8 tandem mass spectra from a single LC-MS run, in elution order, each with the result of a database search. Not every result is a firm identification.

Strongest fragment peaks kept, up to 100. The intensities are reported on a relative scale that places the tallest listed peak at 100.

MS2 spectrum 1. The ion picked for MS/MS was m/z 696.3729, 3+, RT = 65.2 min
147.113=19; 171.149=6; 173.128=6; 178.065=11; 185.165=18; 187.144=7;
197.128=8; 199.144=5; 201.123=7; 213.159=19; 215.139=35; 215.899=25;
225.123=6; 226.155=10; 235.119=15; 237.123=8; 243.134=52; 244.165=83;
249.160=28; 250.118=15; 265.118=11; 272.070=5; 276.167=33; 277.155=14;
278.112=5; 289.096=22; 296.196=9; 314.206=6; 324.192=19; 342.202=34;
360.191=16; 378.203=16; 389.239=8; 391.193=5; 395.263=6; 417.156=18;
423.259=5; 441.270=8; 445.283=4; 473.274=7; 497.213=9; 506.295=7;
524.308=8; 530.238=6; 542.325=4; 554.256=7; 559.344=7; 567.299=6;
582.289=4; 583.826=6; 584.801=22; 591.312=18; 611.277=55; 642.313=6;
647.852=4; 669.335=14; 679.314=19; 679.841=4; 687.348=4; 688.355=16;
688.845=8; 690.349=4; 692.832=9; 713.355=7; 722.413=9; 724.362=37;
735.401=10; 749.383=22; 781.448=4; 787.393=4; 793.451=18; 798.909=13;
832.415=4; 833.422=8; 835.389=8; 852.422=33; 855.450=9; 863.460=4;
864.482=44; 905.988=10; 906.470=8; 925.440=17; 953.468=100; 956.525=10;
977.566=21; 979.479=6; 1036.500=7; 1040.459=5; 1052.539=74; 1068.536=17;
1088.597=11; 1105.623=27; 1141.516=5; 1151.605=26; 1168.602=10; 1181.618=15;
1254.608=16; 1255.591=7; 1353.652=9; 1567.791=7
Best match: LYTLVLTDPDAPSRK[Carboxymethyl]DPK (confidence 0.65)
Assignments: 147.11 y1, 244.17 y2, 956.53 y8, 1168.60 y10, 584.80 y10^2+, 642.31 y11^2+, 692.83 y12^2+, 749.38 y13^2+, 798.91 y14^2+, 855.45 y15^2+, 905.99 y16^2+, 277.16 b2, 378.20 b3, 226.16 y2-H2O, 360.19 b3-H2O, 473.27 b4-H2O, 249.16 a2

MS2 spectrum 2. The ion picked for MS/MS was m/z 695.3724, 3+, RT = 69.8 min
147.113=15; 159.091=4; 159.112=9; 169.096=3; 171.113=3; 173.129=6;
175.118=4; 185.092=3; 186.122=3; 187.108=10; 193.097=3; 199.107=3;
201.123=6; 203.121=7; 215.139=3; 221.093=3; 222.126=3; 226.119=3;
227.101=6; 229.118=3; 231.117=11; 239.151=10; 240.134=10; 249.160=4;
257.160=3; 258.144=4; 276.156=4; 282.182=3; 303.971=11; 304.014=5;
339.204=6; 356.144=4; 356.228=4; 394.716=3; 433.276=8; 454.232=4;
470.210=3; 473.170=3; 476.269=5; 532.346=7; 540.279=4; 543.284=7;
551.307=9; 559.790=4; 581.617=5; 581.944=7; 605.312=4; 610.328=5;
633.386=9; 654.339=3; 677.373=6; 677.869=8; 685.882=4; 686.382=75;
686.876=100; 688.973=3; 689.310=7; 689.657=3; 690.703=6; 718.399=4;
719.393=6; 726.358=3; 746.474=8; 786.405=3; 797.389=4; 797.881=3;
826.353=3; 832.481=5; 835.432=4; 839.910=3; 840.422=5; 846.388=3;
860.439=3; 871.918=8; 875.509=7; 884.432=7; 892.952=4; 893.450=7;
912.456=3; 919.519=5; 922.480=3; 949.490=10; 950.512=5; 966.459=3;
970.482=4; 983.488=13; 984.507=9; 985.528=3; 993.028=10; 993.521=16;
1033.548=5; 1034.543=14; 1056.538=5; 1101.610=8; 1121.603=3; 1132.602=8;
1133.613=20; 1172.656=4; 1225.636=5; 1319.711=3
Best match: VSLDVNHFAPEELTVK[Carbamidomethyl]TK (confidence 0.70)
Assignments: 147.11 y1, 433.28 y3, 532.35 y4, 633.39 y5, 746.47 y6, 875.51 y7, 1101.61 y9, 551.31 y9^2+, 1172.66 y10, 1319.71 y11, 892.95 y15^2+, 949.49 y16^2+, 993.03 y17^2+, 187.11 b2, 912.46 b8, 983.49 b9, 726.36 b13^2+, 884.43 y15-NH3^2+, 984.51 y17-NH3^2+, 169.10 b2-H2O, 282.18 b3-H2O, 610.33 b6-H2O, 966.46 b9-NH3, 159.11 a2, 356.14 int. PEE, 470.21 int. NHFA, 893.45 y15^2+ isotope, 993.52 y17^2+ isotope

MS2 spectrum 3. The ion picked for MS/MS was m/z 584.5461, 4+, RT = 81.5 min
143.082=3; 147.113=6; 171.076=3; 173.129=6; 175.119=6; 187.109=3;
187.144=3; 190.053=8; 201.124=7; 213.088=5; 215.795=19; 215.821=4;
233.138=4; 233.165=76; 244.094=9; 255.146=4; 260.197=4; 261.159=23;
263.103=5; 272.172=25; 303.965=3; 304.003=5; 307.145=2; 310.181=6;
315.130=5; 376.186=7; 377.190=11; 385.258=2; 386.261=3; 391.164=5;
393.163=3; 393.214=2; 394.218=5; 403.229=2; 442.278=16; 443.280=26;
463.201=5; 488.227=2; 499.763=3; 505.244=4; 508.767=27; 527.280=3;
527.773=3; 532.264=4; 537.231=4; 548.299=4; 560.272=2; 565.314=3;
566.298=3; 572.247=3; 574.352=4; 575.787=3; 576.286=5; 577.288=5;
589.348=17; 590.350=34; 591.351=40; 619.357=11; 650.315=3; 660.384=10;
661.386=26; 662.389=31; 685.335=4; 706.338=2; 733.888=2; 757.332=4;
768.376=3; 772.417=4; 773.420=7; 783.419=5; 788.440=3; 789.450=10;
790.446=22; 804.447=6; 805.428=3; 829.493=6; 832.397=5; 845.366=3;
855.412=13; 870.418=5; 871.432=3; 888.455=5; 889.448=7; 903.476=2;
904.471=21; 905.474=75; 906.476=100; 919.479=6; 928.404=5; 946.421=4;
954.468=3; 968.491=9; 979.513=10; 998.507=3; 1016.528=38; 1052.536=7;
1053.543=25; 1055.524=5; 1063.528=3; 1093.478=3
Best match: LFTFHADIC[Carbamidomethyl]TLPDTEK[Carboxymethyl]QIK (confidence 0.70)
Assignments: 147.11 y1, 260.20 y2, 574.35 y4, 804.45 y6, 919.48 y7, 1016.53 y8, 508.77 y8^2+, 565.31 y9^2+, 261.16 b2, 832.40 b7, 394.22 y6-NH3^2+, 998.51 y8-H2O, 499.76 y8-H2O^2+, 233.17 a2, 757.33 int. PDTEK[Carboxymethyl]Q

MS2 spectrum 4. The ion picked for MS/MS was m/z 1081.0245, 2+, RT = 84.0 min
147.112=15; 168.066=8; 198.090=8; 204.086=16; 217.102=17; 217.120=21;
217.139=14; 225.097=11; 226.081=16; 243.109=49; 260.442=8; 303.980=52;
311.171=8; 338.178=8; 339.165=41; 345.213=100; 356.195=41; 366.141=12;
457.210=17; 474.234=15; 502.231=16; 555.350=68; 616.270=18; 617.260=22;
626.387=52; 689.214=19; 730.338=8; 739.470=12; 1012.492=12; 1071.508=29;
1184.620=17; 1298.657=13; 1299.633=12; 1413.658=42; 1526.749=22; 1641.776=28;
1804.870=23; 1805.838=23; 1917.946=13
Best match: QNLYDLDDDDDVIAPIPTK picked at isotope +1 (confidence 0.99)
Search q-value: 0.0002
Source protein: Polymerase delta-interacting protein 3 (POLDIP3, A7YW33)
Order taken from the database: Q1-N2, D8-V12, P15-I16, P17-T18
Assignments: 147.11 y1, 345.21 y3, 555.35 y5, 626.39 y6, 739.47 y7, 1298.66 y12, 1413.66 y13, 1526.75 y14, 1641.78 y15, 1804.87 y16, 1917.95 y17, 243.11 b2, 356.20 b3, 225.10 b2-H2O, 226.08 b2-NH3, 338.18 b3-H2O, 339.17 b3-NH3, 502.23 b4-NH3, 616.27 b5-H2O, 617.26 b5-NH3, 730.34 b6-NH3, 1071.51 parent-H2O^2+

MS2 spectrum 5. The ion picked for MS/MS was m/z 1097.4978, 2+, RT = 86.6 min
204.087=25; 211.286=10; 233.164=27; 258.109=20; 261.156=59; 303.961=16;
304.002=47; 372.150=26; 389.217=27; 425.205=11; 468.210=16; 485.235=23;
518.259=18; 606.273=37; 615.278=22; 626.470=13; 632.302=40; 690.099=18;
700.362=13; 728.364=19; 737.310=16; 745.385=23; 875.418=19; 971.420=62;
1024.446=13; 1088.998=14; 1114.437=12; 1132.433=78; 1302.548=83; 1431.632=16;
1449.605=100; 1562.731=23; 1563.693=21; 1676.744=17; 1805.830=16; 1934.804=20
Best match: no peptide assigned

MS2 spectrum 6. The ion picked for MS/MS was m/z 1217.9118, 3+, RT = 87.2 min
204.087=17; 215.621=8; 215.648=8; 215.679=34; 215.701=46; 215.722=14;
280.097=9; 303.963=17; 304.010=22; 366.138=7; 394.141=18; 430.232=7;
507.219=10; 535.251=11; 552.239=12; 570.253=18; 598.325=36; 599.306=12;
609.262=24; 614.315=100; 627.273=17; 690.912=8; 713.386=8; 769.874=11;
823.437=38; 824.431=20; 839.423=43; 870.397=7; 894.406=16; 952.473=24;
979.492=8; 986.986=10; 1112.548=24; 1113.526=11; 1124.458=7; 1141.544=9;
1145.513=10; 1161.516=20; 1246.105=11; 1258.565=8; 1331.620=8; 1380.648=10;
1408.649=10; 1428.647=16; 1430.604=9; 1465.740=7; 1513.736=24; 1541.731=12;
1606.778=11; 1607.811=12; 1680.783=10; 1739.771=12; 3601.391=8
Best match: TGDAGPAGPP[Oxidation]GP[Oxidation]PGPP[Oxidation]GPPGPPSGGYDLSFLPQP[Oxidation]PQEK (confidence 0.15) or TGDAGPAGP[Oxidation]PGPP[Oxidation]GPP[Oxidation]GPPGPPSGGYDLSFLPQP[Oxidation]PQEK (confidence 0.15)
Assignments for the first candidate: 614.32 y5, 839.42 y7, 986.99 y18^2+, 1112.55 y21^2+, 1246.11 y24^2+, 1541.73 y31^2+, 570.25 b7, 627.27 b8, 894.41 b11, 1161.52 b14, 1258.57 b15, 1428.65 b17, 1680.78 y35-H2O^2+, 552.24 b7-H2O, 609.26 b8-H2O, 535.25 int. PP[Oxidation]GP[Oxidation]PG

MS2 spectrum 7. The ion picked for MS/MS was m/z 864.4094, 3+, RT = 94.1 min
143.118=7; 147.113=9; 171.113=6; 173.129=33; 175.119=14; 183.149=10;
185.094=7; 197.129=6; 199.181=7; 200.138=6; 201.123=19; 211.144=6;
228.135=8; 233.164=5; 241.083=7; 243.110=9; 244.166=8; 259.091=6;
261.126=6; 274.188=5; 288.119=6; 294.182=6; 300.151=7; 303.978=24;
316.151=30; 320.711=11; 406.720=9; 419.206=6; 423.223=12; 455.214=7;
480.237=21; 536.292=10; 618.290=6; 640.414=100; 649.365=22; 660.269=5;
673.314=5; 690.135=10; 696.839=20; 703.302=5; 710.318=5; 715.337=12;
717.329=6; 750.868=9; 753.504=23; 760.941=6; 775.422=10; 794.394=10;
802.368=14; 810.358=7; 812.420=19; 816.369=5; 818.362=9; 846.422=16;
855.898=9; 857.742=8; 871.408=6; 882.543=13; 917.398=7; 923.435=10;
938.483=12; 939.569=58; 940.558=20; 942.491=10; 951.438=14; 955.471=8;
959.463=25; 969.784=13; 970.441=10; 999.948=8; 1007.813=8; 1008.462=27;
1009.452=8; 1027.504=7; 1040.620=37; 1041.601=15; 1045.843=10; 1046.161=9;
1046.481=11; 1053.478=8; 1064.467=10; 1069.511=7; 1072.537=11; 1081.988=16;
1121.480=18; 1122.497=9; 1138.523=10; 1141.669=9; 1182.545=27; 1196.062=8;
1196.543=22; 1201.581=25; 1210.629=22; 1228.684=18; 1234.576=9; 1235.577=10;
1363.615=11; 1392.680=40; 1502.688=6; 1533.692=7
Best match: SLDLFNC[Carbamidomethyl]EVTN[Deamidated]LNDYRENVFK (confidence 0.40) or SLDLFNC[Carbamidomethyl]EVTNLN[Deamidated]DYRENVFK (confidence 0.30) or SLDLFNC[Carbamidomethyl]EVTNLNDYREN[Deamidated]VFK (confidence 0.15)
Source protein: Acidic leucine-rich nuclear phosphoprotein 32 family member A (ANP32A, P51122)
Assignments for the first candidate: 147.11 y1, 294.18 y2, 197.13 y3^2+, 951.44 y15^2+, 1008.46 y16^2+, 1081.99 y17^2+, 1138.52 y18^2+, 1196.06 y19^2+, 201.12 b2, 316.15 b3, 938.48 y7-NH3, 999.95 y16-NH3^2+, 673.31 b6-NH3, 173.13 a2

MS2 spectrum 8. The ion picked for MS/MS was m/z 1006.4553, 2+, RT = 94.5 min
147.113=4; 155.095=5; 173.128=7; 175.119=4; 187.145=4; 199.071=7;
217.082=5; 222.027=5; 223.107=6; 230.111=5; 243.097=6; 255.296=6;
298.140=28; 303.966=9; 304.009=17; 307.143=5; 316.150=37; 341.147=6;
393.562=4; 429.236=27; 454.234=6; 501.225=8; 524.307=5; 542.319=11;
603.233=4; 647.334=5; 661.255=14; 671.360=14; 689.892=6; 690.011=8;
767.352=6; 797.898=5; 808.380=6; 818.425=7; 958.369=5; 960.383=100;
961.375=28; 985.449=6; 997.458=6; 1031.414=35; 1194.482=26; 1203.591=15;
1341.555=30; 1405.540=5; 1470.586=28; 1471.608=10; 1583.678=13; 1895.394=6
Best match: DTVLLEFYAP[Oxidation]WC[Carbamidomethyl]GHC[Carbamidomethyl]K (confidence 0.50) or DTVLLEFYAPW[Oxidation]C[Carbamidomethyl]GHC[Carbamidomethyl]K (confidence 0.20)
Assignments for the first candidate: 147.11 y1, 307.14 y2, 501.23 y4, 661.26 y5, 960.38 y7, 1031.41 y8, 1194.48 y9, 1341.56 y10, 1470.59 y11, 1583.68 y12, 217.08 b2, 316.15 b3, 429.24 b4, 542.32 b5, 671.36 b6, 818.43 b7, 199.07 b2-H2O, 298.14 b3-H2O, 524.31 b5-H2O, 997.46 parent-H2O^2+

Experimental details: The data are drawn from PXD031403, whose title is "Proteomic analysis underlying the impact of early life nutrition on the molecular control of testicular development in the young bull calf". The origin of the sample is Bos taurus. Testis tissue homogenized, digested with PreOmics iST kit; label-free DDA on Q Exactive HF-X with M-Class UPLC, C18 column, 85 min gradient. Protease for the digest: trypsin. Fragmented using HCD.